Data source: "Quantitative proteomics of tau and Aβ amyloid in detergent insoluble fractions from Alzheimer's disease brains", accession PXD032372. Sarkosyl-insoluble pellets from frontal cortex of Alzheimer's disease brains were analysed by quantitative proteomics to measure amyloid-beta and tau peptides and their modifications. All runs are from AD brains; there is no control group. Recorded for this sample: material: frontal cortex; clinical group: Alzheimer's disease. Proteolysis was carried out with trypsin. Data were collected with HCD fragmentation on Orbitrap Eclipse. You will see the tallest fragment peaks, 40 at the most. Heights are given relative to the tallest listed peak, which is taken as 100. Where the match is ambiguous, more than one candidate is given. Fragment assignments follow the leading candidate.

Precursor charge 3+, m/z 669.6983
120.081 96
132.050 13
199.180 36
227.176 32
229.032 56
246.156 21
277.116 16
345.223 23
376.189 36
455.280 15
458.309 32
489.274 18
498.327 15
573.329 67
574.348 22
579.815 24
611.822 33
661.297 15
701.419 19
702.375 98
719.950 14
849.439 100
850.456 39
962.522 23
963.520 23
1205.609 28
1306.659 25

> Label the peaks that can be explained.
{"246.156": "y2 +AR", "345.223": "y3 +V", "458.309": "y4 +I", "573.329": "y5 +D", "702.375": "y6 +E", "849.439": "y7 +F", "962.522": "y8 +L", "1205.609": "y11 +GGE", "1306.659": "y12 +T", "227.176": "b2 +LI", "489.274": "b4 +FD", "701.419": "b6 +LV", "199.180": "a2", "277.116": "int. FE", "120.081": "immonium F", "963.520": "y8 isotope"}

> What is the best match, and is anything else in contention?
* LIFDLVTGGELFEDIVAR (very strong)